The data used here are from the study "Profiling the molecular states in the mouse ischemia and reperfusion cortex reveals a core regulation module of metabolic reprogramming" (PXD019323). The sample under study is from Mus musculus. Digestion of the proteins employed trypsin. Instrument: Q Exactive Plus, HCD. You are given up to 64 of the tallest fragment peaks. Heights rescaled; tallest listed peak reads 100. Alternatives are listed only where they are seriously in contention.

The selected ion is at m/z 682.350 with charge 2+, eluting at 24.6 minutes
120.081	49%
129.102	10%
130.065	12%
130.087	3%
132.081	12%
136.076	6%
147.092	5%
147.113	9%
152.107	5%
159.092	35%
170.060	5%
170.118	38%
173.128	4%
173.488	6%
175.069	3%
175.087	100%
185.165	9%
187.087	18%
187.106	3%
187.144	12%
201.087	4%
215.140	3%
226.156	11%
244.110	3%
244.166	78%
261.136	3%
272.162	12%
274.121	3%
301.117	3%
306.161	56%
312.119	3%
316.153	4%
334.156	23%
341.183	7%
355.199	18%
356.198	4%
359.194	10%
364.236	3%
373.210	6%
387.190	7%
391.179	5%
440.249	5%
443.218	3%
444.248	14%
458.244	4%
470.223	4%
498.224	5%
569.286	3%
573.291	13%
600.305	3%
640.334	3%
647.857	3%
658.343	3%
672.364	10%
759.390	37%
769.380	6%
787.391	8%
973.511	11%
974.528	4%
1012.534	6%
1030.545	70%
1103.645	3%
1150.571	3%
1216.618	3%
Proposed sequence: FWGK[hydroxyisobutyryl]SVEAEPK (confidence 90%)
Chemical formula: C64H94N14O19; Monoisotopic mass: 1362.6820 Da; Share of listed intensity explained: 63%; Backbone bonds with an ion: 10 of 10; Protein: Oxysterol-binding protein-related protein 1 (Osbpl1a, Q91XL9); Residues: 679-689; Species: Mus musculus; Measured neutral mass: 1362.685 Da
Matched peaks: 120.081 (Imm-F), 129.102 (y1-H2O), 130.087 (y1-NH3), 147.113 (y1), 159.092 (Imm-W), 187.106 (SV internal), 201.087 (EA internal), 226.156 (y2-H2O), 244.110 (WG internal), 244.166 (y2), 272.162 (GK[hydroxyisobutyryl] internal), 306.161 (a2), 316.153 (SVE internal), 334.156 (b2), 341.183 (GK[hydroxyisobutyryl]S-H2O internal), 355.199 (y3-H2O), 359.194 (GK[hydroxyisobutyryl]S internal), 373.210 (y3), 387.190 (SVEA internal), 391.179 (b3), 444.248 (y4), 458.244 (WGK[hydroxyisobutyryl] internal), 573.291 (y5), 600.305 (y10-NH3++), 672.364 (y6), 759.390 (y7), 973.511 (y8), 1012.534 (y9-H2O), 1030.545 (y9), 1216.618 (y10)